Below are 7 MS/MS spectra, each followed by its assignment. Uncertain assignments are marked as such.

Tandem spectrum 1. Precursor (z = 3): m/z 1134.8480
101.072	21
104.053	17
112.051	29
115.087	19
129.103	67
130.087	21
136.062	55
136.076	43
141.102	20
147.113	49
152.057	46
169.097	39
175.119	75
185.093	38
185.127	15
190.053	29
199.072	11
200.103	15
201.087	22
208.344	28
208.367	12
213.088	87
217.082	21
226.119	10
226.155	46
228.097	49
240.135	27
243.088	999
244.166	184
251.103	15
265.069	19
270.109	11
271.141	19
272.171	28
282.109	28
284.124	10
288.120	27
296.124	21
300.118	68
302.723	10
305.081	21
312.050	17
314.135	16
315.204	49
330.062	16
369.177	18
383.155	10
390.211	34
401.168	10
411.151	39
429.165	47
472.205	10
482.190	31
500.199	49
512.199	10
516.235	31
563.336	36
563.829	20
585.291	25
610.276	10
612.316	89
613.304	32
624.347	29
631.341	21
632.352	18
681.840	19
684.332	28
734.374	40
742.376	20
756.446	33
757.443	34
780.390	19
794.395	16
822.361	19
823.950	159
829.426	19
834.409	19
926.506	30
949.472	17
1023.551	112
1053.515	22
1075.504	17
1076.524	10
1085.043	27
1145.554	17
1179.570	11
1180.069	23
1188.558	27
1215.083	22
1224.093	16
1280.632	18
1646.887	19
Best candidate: GSTPDSEALAS[Phospho]SDDEVDPLRQEPPPTSTQAPK, tentative, 45%; GSTPDSEALASS[Phospho]DDEVDPLRQEPPPTSTQAPK, speculative, 35%
The fragments leave the site open.
Neutral mass: 3401.522 Da
Fragment assignments under the best match:
101.072 imm Q
129.103 y1-H2O
130.087 y1-NH3
147.113 y1
226.155 y2-H2O
228.097 b3-H2O
244.166 y2
270.109 internal SEA-H2O
282.109 internal PDS-H2O
288.120 internal SEA
296.124 internal TPD-H2O
300.118 internal PDS
314.135 internal TPD
315.204 y3
401.168 internal STPD
429.165 internal PDSE
500.199 internal PDSEA
624.347 internal PLRQE
631.341 y6
823.950 y15²⁺
926.506 y9
1023.551 y10
1145.554 y21-NH3²⁺
1188.558 y22-H3PO4²⁺
1224.093 y23-H3PO4²⁺
1280.632 y12
1646.887 y15

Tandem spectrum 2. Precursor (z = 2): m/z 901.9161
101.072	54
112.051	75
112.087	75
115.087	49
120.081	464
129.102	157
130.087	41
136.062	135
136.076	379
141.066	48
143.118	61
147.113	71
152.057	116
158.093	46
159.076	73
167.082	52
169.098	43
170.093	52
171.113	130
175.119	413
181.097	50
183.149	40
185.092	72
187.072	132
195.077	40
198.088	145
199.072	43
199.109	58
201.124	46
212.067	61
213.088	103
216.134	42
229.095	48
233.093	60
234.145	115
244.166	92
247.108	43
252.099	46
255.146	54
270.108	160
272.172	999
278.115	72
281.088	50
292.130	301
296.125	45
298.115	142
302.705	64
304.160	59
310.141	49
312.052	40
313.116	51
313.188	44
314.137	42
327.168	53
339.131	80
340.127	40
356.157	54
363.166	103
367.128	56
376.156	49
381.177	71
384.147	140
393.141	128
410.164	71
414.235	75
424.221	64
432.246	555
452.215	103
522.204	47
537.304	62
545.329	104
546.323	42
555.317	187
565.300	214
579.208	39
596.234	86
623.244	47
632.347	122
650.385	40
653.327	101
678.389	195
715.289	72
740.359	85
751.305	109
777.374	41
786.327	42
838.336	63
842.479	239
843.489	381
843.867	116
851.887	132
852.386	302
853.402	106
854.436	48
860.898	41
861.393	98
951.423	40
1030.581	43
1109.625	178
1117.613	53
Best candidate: ADT[Phospho]NPDPPDAAIIPTSK, firm, 99%
Explained intensity: 19% | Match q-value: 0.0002 | Neutral mass: 1801.818 Da | Stretches of unproven order: A1-D2, T3-D6, P7-I12, P14-T15
Fragment assignments:
129.102 y1-H2O
130.087 y1-NH3
147.113 y1
159.076 a2
187.072 b2
216.134 y2-H2O
234.145 y2
270.108 b3-H3PO4
384.147 b4-H3PO4
414.235 y4-H2O
432.246 y4
545.329 y5
555.317 y11²⁺
596.234 b6-H3PO4
1109.625 y11

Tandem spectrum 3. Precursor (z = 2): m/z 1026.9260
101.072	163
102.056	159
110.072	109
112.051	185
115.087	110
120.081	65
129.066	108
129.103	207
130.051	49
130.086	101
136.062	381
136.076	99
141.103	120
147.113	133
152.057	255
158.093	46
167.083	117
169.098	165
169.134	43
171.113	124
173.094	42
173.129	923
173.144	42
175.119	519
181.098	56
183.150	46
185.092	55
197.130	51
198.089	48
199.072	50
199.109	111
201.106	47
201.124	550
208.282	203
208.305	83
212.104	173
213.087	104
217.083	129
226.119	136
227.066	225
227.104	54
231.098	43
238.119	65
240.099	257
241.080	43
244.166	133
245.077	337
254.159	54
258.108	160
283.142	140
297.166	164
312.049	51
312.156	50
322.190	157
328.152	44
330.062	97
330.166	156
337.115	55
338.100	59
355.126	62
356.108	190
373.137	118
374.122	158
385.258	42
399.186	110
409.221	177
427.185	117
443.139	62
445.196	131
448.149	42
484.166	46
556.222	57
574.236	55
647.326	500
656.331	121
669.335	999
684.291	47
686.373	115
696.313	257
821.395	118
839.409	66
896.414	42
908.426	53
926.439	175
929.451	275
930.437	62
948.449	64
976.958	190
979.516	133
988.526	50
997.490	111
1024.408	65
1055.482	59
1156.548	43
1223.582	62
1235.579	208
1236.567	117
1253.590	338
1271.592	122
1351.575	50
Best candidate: SIEDEQPTESST[Phospho]PYSFR, tentative, 60%; SIEDEQPTESS[Phospho]TPYSFR, speculative, 25%; SIEDEQPTES[Phospho]STPYSFR, speculative, 10%
The fragments leave the site open.
Neutral mass: 2051.837 Da
Fragment assignments under the best match:
101.072 imm Q
102.056 imm E
120.081 imm F
136.076 imm Y
158.093 y1-NH3
173.129 a2
175.119 y1
201.124 b2
312.156 b3-H2O
322.190 y2
328.152 internal PTE
330.166 b3
355.126 internal DEQ-H2O
356.108 internal EDE-H2O
373.137 internal DEQ
374.122 internal EDE
409.221 y3
427.185 b4-H2O
445.196 b4
556.222 b5-H2O
574.236 b5
669.335 y5
684.291 b6-H2O
839.409 y7-H3PO4
926.439 y8-H3PO4
1024.408 y8
1055.482 y9-H3PO4
1253.590 y11-H3PO4
1351.575 y11

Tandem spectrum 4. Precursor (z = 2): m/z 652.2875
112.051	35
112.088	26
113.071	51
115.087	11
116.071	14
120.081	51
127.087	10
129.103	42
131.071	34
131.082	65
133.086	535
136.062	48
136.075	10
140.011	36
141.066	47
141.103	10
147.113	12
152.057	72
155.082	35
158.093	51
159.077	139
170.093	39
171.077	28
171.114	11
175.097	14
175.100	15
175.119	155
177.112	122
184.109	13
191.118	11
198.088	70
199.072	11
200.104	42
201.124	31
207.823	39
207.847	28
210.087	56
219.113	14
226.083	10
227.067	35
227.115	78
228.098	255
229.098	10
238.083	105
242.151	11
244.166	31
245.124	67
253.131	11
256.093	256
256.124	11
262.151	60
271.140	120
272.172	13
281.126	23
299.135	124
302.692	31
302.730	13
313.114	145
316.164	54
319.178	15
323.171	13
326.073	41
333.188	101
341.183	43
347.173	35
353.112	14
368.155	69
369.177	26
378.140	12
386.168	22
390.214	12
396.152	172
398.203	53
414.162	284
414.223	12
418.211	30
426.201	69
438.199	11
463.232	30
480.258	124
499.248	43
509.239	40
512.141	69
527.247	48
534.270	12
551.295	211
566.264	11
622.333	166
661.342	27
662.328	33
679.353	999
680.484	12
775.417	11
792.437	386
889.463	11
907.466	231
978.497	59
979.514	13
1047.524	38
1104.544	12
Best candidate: TGS[Phospho]ADIGAAFASR, firm, 98%
Explained intensity: 58% | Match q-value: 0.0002 | Neutral mass: 1302.560 Da | Stretches of unproven order: T1-G2
Fragment assignments:
112.088 imm R-NH3
120.081 imm F
131.082 a2
141.066 b2-H2O
158.093 y1-NH3
159.077 b2
171.114 internal IG
175.119 y1
191.118 internal AF-CO
200.104 internal GAA
219.113 internal AF
228.098 b3-H3PO4
242.151 internal IGA
245.124 y2-NH3
262.151 y2
299.135 b4-H3PO4
316.164 y3-NH3
326.073 b3
333.188 y3
347.173 internal GAAF
414.162 b5-H3PO4
463.232 y4-NH3
480.258 y4
512.141 b5
527.247 b6-H3PO4
534.270 y5-NH3
551.295 y5
622.333 y6
661.342 y7-H2O
662.328 y7-NH3
679.353 y7
775.417 y8-NH3
792.437 y8
889.463 y9-H2O
907.466 y9
978.497 y10
1047.524 y11-H3PO4
1104.544 y12-H3PO4

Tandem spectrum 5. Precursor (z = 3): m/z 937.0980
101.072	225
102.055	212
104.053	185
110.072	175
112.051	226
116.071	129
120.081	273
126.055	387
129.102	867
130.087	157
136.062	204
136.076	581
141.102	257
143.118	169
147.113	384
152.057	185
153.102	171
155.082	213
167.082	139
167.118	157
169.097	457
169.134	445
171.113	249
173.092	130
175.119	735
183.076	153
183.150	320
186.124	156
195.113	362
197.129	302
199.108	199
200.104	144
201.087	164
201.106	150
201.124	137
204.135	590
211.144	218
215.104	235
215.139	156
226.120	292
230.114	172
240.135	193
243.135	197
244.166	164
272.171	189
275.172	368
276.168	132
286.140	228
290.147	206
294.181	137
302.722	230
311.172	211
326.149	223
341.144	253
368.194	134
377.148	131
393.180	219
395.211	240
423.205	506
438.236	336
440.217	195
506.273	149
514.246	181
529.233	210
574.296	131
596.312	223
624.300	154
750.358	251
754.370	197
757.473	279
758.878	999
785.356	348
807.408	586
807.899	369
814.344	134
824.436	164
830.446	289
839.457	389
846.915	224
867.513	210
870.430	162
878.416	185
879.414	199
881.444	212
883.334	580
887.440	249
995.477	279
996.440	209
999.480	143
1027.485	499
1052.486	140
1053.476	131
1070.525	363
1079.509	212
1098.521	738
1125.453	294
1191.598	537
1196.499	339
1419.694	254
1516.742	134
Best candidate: SRSES[Phospho]QGAIEAPPPMPVNGSLADYAGK, tentative, 40%; SRS[Phospho]ESQGAIEAPPPMPVNGSLADYAGK, speculative, 30%; S[Phospho]RSESQGAIEAPPPMPVNGSLADYAGK, speculative, 30%
The fragments leave the site open.
Neutral mass: 2808.272 Da
Fragment assignments under the best match:
101.072 imm Q
102.055 imm E
104.053 imm M
129.102 y1-H2O
130.087 y1-NH3
136.076 imm Y
147.113 y1
186.124 y2-H2O
204.135 y2
275.172 y3
311.172 internal PVN
368.194 internal PVNG
393.180 b8-H3PO4²⁺
423.205 internal PPPM
438.236 y4
514.246 b10-H3PO4²⁺
529.233 b5-H3PO4
596.312 y12²⁺
624.300 y6
750.358 y15-NH3²⁺
758.878 y15²⁺
785.356 b8-H3PO4
807.408 y16²⁺
881.444 y9
883.334 b8
995.477 y10
1027.485 b10-H3PO4
1098.521 b11-H3PO4
1125.453 b10
1191.598 y12
1196.499 b11
1419.694 y14
1516.742 y15

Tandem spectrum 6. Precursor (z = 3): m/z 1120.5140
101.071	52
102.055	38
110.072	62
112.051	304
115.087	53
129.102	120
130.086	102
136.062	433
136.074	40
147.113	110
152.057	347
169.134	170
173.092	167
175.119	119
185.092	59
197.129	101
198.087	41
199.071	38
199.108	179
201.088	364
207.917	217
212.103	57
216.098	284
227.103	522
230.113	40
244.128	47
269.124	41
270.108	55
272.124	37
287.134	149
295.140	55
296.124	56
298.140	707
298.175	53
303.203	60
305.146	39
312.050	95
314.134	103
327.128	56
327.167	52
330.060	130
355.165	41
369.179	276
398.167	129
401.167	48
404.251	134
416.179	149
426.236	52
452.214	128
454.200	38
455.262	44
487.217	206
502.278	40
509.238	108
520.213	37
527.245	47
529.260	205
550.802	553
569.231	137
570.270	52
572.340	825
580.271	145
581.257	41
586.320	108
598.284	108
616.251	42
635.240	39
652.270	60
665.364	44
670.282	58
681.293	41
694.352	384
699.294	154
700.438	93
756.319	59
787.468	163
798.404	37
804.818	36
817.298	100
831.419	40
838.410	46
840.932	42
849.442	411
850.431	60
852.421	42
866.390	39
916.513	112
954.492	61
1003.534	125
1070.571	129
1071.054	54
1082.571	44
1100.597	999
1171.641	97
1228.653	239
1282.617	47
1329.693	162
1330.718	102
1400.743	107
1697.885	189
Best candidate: AESQAETPNNQDT[Phospho]PVPEAATGAPSESKPATGVK, tentative, 55%; AESQAET[Phospho]PNNQDTPVPEAATGAPSESKPATGVK, tentative, 40%
The fragments leave the site open.
Neutral mass: 3358.520 Da
Fragment assignments under the best match:
101.071 imm Q
102.055 imm E
129.102 y1-H2O
130.086 y1-NH3
147.113 y1
169.134 internal PV-CO
173.092 a2
185.092 internal PS
197.129 internal PV
198.087 internal SQ-H2O
199.108 internal TP
201.088 b2
212.103 internal PN
216.098 internal SQ
227.103 internal PE
230.113 internal ATG
244.128 internal AAT
269.124 internal SQA-H2O
270.108 b3-H2O
272.124 internal EAA
287.134 internal SQA
296.124 internal PSE-H2O
298.140 internal PEA
303.203 y3
314.134 internal PSE
327.167 internal TGAP
369.179 internal PEAA
398.167 b4-H2O
401.167 internal PSES
404.251 y4
416.179 b4
426.236 internal PATGV
487.217 b5
502.278 y10²⁺
527.245 internal PEAATG
529.260 internal PSESK
550.802 y11²⁺
569.231 internal PNNQD
572.340 y6
586.320 y12²⁺
616.251 b6
665.364 y14²⁺
699.294 b7-H2O
700.438 y7
787.468 y8
840.932 y18-NH3²⁺
849.442 y18²⁺
916.513 y9
1003.534 y10
1100.597 y11
1171.641 y12
1228.653 y13
1329.693 y14
1400.743 y15
1697.885 y18

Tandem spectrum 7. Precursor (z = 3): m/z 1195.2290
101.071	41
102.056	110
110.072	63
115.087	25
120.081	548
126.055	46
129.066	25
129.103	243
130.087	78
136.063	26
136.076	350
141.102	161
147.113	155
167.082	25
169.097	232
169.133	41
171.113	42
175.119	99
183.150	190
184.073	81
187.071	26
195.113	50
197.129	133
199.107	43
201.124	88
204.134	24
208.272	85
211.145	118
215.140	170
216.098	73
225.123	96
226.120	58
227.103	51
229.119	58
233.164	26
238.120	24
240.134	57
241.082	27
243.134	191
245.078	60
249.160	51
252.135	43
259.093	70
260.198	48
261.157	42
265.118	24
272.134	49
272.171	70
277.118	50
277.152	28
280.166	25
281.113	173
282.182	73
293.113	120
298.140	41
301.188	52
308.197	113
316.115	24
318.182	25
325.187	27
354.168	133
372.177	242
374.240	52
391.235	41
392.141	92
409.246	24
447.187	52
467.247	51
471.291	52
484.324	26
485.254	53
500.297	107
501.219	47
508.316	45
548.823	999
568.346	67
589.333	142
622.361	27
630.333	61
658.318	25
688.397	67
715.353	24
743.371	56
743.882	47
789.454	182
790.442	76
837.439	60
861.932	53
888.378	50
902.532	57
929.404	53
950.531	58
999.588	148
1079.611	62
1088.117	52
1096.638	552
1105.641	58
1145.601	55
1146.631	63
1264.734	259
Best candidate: EIEIEEGELS[Phospho]EGQFEDLYEPAPPITVNTNIK, tentative, 45%; EIEIEEGELSEGQFEDLY[Phospho]EPAPPITVNTNIK, tentative, 40%
The fragments leave the site open.
Neutral mass: 3582.665 Da
Fragment assignments under the best match:
101.071 imm Q
102.056 a1
120.081 imm F
129.103 y1-H2O
130.087 y1-NH3
136.076 imm Y
141.102 internal PA-CO
147.113 y1
169.097 internal PA
183.150 internal PI-CO
187.071 internal EG
195.113 internal PP
199.107 internal EP-CO
201.124 internal TV
211.145 internal PI
215.140 a2
216.098 internal NT
225.123 b2-H2O
227.103 internal EP
229.119 internal DL
241.082 internal EE-H2O
243.134 b2
245.078 internal ED
259.093 internal EE
260.198 y2
265.118 internal YE-CO
277.118 internal FE
293.113 internal YE
298.140 internal EPA
308.197 internal PPI
316.115 internal EEG
354.168 b3-H2O
372.177 b3
374.240 y3
409.246 internal PPIT
467.247 b4-H2O
485.254 b4
500.297 y9²⁺
501.219 internal EIEE
508.316 internal PPITV
548.823 y10²⁺
589.333 y5
622.361 internal PPITVN
688.397 y6
789.454 y7
902.532 y8
929.404 b8
999.588 y9
1079.611 y10-NH3
1096.638 y10
1264.734 y12

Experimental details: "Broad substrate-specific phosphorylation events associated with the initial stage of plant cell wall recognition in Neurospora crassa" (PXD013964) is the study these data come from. Sample organism: Neurospora crassa. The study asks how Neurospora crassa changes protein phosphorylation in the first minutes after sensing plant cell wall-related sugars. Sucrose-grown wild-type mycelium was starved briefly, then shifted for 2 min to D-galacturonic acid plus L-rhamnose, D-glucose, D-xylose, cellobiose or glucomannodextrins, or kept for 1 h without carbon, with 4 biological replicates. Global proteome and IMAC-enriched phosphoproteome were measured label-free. Digestion enzyme: trypsin. Acquired on Q Exactive.